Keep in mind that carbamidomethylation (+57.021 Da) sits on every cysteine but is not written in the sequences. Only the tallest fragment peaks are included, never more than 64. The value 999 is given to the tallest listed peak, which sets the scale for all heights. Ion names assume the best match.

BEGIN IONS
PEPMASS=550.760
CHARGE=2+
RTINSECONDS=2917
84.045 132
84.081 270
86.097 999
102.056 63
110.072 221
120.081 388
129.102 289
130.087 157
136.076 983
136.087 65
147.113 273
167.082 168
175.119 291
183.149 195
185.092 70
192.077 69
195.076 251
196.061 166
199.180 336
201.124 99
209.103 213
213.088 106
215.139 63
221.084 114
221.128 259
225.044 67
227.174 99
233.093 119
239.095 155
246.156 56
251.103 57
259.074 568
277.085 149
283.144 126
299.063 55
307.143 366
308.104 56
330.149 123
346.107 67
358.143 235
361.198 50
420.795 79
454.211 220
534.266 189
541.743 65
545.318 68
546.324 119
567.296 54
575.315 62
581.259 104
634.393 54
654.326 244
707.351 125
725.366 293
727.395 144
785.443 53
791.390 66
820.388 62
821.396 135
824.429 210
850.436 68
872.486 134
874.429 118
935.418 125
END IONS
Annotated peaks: 147.113 -> y1, 307.143 -> y2, 454.211 -> y3, 567.296 -> y4, 654.326 -> y5, 725.366 -> y6, 824.429 -> y7, 277.085 -> b2, 129.102 -> y1-H2O, 130.087 -> y1-NH3, 707.351 -> y6-H2O, 213.088 -> b2-CH4SO, 259.074 -> b2-H2O, 358.143 -> b3-H2O, 102.056 -> a1, 84.045 -> Imm-E-H2O, 84.081 -> Imm-K-NH3, 86.097 -> Imm-L/I, 120.081 -> Imm-F
Peptide call: EM[Oxidation]VASIFCK (confidence 0.99)
Chemical formula: C47H77N11O15S2 | Calculated monoisotopic mass: 1099.5042 Da | Share of listed intensity explained: 45% | Bonds covered: 7 of 8 | Source protein: Ryanodine receptor (RyR, Q24498) | Residues: 3141-3149 | Taxon: Drosophila melanogaster | Measured neutral mass: 1099.505 Da | Residues the ladder does not order: E1-M2

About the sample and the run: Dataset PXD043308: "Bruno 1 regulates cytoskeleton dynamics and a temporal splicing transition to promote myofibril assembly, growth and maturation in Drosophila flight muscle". Sampled organism(s): Drosophila melanogaster. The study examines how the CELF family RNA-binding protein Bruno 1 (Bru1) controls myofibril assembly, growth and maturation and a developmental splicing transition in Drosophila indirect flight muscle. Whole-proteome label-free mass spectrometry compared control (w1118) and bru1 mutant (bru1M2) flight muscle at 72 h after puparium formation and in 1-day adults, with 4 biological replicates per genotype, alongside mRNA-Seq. Recorded for this sample: material: flight muscle. Proteolysis was carried out with trypsin. The measurements used Q Exactive HF as the mass spectrometer and HCD for fragmentation.